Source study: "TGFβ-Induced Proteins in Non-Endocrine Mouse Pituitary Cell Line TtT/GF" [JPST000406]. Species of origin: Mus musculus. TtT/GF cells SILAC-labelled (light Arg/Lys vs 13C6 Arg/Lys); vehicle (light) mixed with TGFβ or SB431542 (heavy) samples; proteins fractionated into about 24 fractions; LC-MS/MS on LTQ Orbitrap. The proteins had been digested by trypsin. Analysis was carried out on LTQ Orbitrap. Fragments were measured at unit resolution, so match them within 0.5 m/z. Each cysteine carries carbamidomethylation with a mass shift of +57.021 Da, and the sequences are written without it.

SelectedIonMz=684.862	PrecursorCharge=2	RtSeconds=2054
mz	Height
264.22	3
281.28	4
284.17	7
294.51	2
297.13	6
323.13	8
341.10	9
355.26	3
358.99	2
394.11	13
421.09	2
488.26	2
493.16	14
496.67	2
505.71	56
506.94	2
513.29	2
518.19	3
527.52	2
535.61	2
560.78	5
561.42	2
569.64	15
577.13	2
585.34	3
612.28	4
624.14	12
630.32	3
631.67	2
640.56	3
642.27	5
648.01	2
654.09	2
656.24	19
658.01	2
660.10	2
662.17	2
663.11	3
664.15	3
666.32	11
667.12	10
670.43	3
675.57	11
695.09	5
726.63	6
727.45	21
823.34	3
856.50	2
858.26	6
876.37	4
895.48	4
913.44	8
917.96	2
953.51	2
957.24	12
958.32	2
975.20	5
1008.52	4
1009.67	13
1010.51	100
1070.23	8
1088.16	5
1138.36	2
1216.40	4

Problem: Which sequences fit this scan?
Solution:
1. ETQPGEAYVIQK(+6): very high, 99%

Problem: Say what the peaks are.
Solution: 281.28 y2 | 341.10 b3-H2O | 358.99 b3 | 394.11 y3 | 493.16 y4 | 505.71 y9++ | 569.64 y10++ | 624.14 b6-H2O | 642.27 b6 | 656.24 y5 | 675.57 parent-H2O++ | 695.09 b7-H2O | 727.45 y6 | 856.50 y7 | 858.26 b8-H2O | 876.37 b8 | 895.48 y8-H2O | 913.44 y8 | 957.24 b9-H2O | 975.20 b9 | 1010.51 y9 | 1216.40 b11

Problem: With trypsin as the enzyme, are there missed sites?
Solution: No missed sites.

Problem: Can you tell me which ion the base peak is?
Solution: That peak, m/z 1010.51, is y9: the last 9 residues (PGEAYVIQK), charge 1+.

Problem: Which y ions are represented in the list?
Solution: y2, y3, y4, y5, y6, y7, y8, y9 and y10.